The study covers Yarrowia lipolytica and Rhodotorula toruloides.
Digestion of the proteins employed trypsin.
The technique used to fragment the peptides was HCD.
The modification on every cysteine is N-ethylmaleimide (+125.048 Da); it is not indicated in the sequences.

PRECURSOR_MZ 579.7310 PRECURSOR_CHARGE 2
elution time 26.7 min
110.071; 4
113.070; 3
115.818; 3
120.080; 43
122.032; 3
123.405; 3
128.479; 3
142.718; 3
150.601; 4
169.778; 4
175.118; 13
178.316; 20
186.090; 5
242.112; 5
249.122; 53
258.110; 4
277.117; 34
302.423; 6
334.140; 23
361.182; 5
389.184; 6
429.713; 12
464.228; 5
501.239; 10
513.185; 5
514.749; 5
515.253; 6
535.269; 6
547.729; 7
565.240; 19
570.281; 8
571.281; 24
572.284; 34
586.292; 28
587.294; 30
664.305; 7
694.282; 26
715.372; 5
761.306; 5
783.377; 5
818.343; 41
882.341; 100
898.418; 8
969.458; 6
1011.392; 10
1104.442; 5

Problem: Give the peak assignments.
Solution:
175.118 → y(1)
361.182 → y(3)
565.240 → y(5)
694.282 → y(6)
882.341 → y(8)
1011.392 → y(9)
277.117 → b(2)
334.140 → b(3)
501.239 → y(5)-CH4SO
818.343 → y(8)-CH4SO
249.122 → a(2)
547.729 → prec-CH4SO^2+
120.080 → F immonium

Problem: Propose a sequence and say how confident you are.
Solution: FEGMEGM(ox)EGR (prob. 99%)